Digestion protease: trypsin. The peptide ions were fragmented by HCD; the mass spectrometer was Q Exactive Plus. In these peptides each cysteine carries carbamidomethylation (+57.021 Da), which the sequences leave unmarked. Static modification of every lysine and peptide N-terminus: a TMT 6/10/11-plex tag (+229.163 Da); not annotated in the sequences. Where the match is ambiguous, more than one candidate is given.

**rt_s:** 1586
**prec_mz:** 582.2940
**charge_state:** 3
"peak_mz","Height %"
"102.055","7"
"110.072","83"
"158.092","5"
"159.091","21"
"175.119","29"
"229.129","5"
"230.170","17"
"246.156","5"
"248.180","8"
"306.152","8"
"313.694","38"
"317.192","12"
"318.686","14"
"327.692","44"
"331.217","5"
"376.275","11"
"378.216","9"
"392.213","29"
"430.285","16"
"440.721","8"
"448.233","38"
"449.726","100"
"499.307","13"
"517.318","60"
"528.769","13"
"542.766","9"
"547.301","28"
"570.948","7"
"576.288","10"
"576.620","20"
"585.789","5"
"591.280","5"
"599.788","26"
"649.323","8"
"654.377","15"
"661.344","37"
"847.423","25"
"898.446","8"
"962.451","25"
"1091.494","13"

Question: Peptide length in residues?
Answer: Residues: 13.

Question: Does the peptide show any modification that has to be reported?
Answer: No.

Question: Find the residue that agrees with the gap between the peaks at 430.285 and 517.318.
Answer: Peak-to-peak difference 87.033; matches serine (S), residue mass 87.032.

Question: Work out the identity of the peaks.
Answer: y1 +R = 175.119, y2 +A = 246.156, y3 +A = 317.192, y4 +M = 448.233, y5 +V = 547.301, y6 +N = 661.344, y7 +W = 847.423, y8 +D = 962.451, y9 +E = 1091.494, b1 +T = 331.217, b2 +V = 430.285, b3 +S = 517.318, b4 +H = 654.377, b4++ = 327.692, b5++ +E = 392.213, b6 +D = 898.446, b6++ = 449.726, b7++ +W = 542.766, b8++ +N = 599.788, b9++ +V = 649.323, y1-NH3 = 158.092, y2-NH3 = 229.129, b3-H2O = 499.307, b4-H2O++ = 318.686, b6-H2O++ = 440.721, b8-NH3++ = 591.280, precursor-H2O+++ = 576.288, precursor-NH3+++ = 576.620, imm. E = 102.055, imm. H = 110.072, imm. W = 159.091, intact tag = 230.170

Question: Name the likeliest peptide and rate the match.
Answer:
* TVSHEDWNVMAAR (almost certain)

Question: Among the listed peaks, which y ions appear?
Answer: y1, y2, y3, y4, y5, y6, y7, y8 and y9.

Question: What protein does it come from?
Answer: Uncharacterized protein (E8L03_10300, A0ABX6NFF3), residues 1303 to 1315 (shared; other genes: 1).

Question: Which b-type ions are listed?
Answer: b1, b2, b3, b4, b5, b6, b7, b8 and b9.